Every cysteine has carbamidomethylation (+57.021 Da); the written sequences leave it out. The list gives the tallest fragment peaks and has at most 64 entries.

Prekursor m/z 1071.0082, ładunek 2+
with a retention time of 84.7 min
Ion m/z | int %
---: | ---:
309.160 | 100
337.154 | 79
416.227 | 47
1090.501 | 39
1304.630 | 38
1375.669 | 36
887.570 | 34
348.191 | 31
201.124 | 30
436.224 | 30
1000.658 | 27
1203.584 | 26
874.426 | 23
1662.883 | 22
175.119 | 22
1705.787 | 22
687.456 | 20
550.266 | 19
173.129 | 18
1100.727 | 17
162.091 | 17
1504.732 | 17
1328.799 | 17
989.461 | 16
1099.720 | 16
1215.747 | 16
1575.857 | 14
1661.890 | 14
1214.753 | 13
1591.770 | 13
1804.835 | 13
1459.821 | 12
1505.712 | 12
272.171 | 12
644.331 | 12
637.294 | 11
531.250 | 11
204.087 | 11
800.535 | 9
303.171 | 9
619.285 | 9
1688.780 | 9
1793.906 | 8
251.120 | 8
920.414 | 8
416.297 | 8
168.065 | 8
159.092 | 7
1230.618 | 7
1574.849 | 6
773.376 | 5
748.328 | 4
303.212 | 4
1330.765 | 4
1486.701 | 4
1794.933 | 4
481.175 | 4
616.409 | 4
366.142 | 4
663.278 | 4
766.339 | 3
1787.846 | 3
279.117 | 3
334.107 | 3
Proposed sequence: (+26.02)-FYVNSEATLTDTELDGSPR - 80%
What each peak is:
m/z 175.119: y1
m/z 272.171: y2
m/z 309.160: a2
m/z 337.154: b2
m/z 416.227: y4
m/z 436.224: b3
m/z 531.250: y5
m/z 550.266: b4
m/z 619.285: b5-H2O
m/z 637.294: b5
m/z 644.331: y6
m/z 748.328: b6-H2O
m/z 766.339: b6
m/z 773.376: y7
m/z 874.426: y8
m/z 920.414: b8-H2O
m/z 989.461: y9
m/z 1090.501: y10
m/z 1203.584: y11
m/z 1304.630: y12
m/z 1375.669: y13
m/z 1486.701: y14-H2O
m/z 1504.732: y14
m/z 1688.780: y16-NH3
m/z 1705.787: y16
m/z 1787.846: y17-NH3
m/z 1804.835: y17

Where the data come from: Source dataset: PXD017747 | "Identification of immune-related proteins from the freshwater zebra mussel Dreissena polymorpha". Sample from Dreissena polymorpha. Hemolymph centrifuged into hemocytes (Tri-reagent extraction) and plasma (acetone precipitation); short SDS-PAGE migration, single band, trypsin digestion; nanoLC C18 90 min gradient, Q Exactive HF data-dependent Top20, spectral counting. The digesting enzyme was trypsin. Data acquired on Q Exactive HF.